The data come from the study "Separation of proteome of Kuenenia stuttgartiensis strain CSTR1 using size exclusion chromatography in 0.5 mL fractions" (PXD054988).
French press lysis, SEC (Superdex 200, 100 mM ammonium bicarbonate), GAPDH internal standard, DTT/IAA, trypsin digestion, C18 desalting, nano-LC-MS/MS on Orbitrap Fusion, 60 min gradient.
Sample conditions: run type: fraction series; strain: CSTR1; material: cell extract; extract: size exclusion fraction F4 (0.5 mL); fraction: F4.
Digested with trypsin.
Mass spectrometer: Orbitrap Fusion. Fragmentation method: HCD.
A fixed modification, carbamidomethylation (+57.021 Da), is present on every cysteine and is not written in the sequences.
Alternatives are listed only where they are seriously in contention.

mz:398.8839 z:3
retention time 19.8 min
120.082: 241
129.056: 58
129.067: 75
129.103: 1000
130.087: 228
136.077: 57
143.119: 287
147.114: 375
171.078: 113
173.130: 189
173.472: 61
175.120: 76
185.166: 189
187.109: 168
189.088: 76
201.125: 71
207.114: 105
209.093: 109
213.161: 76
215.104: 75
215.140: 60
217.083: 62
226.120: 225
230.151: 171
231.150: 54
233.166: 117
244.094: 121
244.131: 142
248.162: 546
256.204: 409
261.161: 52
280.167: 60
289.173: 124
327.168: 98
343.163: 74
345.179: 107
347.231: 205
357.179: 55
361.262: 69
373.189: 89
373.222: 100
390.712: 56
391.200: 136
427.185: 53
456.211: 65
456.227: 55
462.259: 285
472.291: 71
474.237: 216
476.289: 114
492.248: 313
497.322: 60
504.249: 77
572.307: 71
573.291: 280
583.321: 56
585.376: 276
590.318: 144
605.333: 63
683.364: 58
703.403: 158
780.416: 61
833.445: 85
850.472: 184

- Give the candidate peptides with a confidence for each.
  TDKFIQDVTK
Confidence in the match: 99%

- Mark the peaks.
  120.082 → imm(F)
129.103 → y(1)-H2O
130.087 → y(1)-NH3
147.114 → y(1)
173.130 → int VT-CO
187.109 → int DV-CO
189.088 → a(2)
201.125 → int VT
215.104 → int DV
217.083 → b(2)
230.151 → y(2)-H2O
233.166 → int FI-CO
244.094 → int QD
244.131 → int DK
248.162 → y(2)
261.161 → int FI
327.168 → b(3)-H2O
343.163 → int QDV
345.179 → b(3)
347.231 → y(3)
357.179 → int IQD
391.200 → int DKF
462.259 → y(4)
474.237 → b(4)-H2O
492.248 → b(4)
504.249 → int FIQD
572.307 → y(5)-H2O
573.291 → y(5)-NH3
590.318 → y(5)
605.333 → b(5)
703.403 → y(6)
833.445 → y(7)-NH3
850.472 → y(7)

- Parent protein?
  Deoxyhypusine synthase-like protein (dys-1, Q1Q3T5, Kuenenia stuttgartiensis), residues 150 to 159.